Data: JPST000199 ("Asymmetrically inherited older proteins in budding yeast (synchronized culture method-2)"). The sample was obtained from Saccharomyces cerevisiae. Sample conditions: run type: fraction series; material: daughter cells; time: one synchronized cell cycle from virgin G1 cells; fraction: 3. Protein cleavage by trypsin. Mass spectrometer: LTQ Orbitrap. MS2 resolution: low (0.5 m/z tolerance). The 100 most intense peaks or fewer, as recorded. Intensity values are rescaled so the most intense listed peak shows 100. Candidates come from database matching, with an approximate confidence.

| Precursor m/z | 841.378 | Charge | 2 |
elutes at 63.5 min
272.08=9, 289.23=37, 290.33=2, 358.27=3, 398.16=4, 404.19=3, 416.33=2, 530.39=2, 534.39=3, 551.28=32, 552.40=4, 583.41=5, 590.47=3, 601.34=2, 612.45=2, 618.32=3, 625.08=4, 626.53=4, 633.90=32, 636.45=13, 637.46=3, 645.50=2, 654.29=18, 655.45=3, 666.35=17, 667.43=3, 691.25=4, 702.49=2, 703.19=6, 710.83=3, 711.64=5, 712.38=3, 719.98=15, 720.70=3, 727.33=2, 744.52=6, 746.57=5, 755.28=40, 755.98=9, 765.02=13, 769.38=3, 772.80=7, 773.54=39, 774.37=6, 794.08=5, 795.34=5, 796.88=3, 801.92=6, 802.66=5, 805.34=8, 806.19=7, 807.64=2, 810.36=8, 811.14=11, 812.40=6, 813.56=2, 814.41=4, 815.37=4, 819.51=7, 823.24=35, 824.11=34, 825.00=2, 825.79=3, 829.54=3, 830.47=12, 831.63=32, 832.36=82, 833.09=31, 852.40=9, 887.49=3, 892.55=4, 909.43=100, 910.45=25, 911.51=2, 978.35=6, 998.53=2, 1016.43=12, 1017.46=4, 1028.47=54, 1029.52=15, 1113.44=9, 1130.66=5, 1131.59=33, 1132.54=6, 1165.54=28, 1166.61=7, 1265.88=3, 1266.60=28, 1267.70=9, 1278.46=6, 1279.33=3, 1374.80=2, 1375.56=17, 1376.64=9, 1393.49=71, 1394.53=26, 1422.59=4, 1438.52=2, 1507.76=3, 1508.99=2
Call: NSSGDNAGFEWWRR [moderate, 70%]; or something else [very weak, 30%]
Explained peaks: 1393.49 -> y11, 289.23 -> b3, 1165.54 -> b11, 1507.76 -> b13, 814.41 -> y5-H2O, 1375.56 -> y11-H2O, 272.08 -> b3-NH3, 1166.61 -> b11 13C, 1376.64 -> y11-H2O 13C, 1394.53 -> y11 13C